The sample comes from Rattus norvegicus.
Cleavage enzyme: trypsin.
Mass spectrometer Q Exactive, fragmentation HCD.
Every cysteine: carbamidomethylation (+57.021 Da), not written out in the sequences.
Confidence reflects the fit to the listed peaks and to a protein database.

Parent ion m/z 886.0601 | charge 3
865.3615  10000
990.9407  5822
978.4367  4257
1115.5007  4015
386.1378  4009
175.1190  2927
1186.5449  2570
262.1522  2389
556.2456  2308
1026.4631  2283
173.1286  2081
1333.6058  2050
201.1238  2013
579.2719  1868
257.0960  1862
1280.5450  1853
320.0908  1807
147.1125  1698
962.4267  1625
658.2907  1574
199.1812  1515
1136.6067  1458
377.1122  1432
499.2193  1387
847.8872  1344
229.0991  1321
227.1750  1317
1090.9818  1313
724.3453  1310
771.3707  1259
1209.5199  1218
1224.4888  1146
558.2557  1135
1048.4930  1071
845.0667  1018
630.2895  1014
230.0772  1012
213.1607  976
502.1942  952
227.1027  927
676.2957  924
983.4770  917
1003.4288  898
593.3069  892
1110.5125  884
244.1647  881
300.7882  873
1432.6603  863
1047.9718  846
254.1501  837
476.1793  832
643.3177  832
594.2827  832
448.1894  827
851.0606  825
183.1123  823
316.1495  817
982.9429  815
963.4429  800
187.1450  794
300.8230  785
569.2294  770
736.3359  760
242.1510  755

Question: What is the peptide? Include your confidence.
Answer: VGDGM(ox)SLGNDFDVFAHIGNDTSESR
Probability: 99%

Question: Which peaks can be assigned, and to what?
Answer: 175.1190 = y1, 262.1522 = y2, 579.2719 = y5, 865.3615 = y8, 978.4367 = y9, 1115.5007 = y10, 558.2557 = y10^2, 1186.5449 = y11, 1333.6058 = y12, 1432.6603 = y13, 847.8872 = y15^2, 962.4267 = y17^2, 990.9407 = y18^2, 1090.9818 = y20^2, 476.1793 = b5, 676.2957 = b7, 1224.4888 = b12, 658.2907 = b7-H2O, 173.1286 = internal SL-CO, 183.1123 = internal SL-H2O, 201.1238 = internal SL, 230.0772 = internal ND, 320.0908 = internal DGM(ox), 377.1122 = internal GDGM(ox)

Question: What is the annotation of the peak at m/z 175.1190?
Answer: m/z: 175.1190 | Ion: y1 | Description: the last residue (R), charge 1+

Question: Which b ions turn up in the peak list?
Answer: b5, b7 and b12.

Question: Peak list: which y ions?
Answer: y1, y2, y5, y8, y9, y10, y11, y12, y13, y15, y17, y18 and y20.